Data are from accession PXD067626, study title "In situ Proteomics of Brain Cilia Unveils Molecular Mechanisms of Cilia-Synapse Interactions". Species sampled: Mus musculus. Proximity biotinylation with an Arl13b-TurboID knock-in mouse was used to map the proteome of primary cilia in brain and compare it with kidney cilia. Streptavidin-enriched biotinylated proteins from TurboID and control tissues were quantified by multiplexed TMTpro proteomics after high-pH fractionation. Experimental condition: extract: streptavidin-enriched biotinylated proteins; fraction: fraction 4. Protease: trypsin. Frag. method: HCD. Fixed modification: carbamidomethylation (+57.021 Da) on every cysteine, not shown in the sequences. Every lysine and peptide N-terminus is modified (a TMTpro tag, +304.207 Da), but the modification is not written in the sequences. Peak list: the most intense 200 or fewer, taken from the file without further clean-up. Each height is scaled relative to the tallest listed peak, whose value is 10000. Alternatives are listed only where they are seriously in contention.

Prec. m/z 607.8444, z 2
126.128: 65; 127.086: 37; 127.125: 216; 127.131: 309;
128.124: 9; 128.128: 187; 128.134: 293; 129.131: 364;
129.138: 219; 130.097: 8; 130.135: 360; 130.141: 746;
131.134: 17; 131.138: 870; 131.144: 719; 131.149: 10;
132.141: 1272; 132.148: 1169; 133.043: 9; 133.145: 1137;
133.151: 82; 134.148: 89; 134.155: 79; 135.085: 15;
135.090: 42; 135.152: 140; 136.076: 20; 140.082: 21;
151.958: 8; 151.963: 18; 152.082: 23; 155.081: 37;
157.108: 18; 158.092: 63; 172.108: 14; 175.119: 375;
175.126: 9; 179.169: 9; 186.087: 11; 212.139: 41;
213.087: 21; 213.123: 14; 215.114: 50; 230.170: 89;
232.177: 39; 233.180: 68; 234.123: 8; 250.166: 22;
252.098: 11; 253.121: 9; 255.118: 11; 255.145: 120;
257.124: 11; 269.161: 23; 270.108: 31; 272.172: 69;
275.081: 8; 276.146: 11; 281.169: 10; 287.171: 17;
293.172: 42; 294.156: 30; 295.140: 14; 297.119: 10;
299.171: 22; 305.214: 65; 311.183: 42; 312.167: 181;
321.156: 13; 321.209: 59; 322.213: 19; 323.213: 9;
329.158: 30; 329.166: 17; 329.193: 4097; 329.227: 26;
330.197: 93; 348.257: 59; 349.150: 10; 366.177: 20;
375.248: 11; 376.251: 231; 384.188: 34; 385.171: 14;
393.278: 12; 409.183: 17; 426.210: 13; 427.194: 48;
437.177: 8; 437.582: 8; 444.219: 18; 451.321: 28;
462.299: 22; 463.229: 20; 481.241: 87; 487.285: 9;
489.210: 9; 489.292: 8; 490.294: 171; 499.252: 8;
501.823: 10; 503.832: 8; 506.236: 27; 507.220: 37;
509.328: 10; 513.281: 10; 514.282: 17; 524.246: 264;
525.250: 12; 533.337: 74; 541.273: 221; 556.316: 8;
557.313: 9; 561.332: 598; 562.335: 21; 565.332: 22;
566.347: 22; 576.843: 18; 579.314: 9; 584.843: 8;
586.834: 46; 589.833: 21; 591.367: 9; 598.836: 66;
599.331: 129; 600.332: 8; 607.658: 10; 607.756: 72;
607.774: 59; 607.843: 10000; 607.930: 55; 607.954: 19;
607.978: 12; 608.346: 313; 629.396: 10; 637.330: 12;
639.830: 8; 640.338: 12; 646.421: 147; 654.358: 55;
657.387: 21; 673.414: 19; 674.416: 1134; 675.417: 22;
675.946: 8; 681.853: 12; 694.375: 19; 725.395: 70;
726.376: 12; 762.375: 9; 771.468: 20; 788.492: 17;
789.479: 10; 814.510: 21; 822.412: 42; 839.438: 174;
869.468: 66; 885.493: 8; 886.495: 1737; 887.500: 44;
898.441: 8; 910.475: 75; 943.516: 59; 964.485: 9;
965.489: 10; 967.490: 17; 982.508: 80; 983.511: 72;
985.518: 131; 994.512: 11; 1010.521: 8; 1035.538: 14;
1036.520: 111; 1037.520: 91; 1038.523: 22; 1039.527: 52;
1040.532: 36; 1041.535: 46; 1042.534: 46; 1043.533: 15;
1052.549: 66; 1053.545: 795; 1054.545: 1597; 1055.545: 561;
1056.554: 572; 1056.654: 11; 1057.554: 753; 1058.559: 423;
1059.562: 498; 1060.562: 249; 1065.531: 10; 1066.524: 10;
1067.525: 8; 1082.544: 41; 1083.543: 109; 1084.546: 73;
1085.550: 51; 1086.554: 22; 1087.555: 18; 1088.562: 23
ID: ANAIPDGPR
Assignment confidence: near certain
Modifications: only the fixed ones; Formula: C46[13C]7H88N14[15N]2O16; Precursor error: +0.2 ppm; Intensity explained: 77%; Backbone bonds with an ion: 8 of 8; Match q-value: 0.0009; Taxon: Mus musculus
Annotation: precursor²⁺ at 607.843 | y(3) at 329.193 | b(6) at 886.495 | reporter at 132.141 | reporter at 132.148 | reporter at 133.145 | b(4) at 674.416 | reporter at 131.138 | reporter at 130.141 | reporter at 131.144 | b(3) at 561.332 | y(1) at 175.119 | reporter at 129.131 | reporter at 130.135 | reporter at 127.131 | reporter at 128.134 | y(5)-NH3 at 524.246 | b(1) at 376.251 | y(5) at 541.273 | reporter at 129.138 | reporter at 127.125 | reporter at 128.128 | y(3)-NH3 at 312.167 | y(8) at 839.438 | b(2) at 490.294 | a(4) at 646.421 | reporter at 135.152 | precursor-NH3²⁺ at 599.331 | y(2)-NH3 at 255.145 | y(3) iso1 at 330.197 | reporter at 134.148 | reporter at 133.151 | reporter at 134.155 | a(3) at 533.337 | y(7) at 725.395 | y(2) at 272.172 | precursor-H2O²⁺ at 598.836 | b(6)-NH3 at 869.468 | reporter at 126.128 | whole tag at 305.214 | y(1)-NH3 at 158.092 | b(7) at 943.516 | a(1) at 348.257 | y(6) at 654.358 | y(4)-NH3 at 427.194 | b(6) iso1 at 887.500 | y(3)-H2O at 311.183 | y(8)-NH3 at 822.412 | internal-GP at 155.081 | internal-GP-CO at 127.086 | internal-PDG at 270.108 | a(2) at 462.299 | internal-NAI at 299.171 | b(4) iso1 at 675.417 | internal-PD at 213.087 | b(3) iso1 at 562.335 | b(4)-NH3 at 657.387 | b(5) at 771.468 | y(1)-H2O at 157.108 | y(4) at 444.219 | reporter at 131.134 | y(4)-H2O at 426.210 | y(6)-NH3 at 637.330 | y(5)-NH3 iso1 at 525.250 | internal-NA at 186.087 | reporter at 131.149 | reporter at 128.124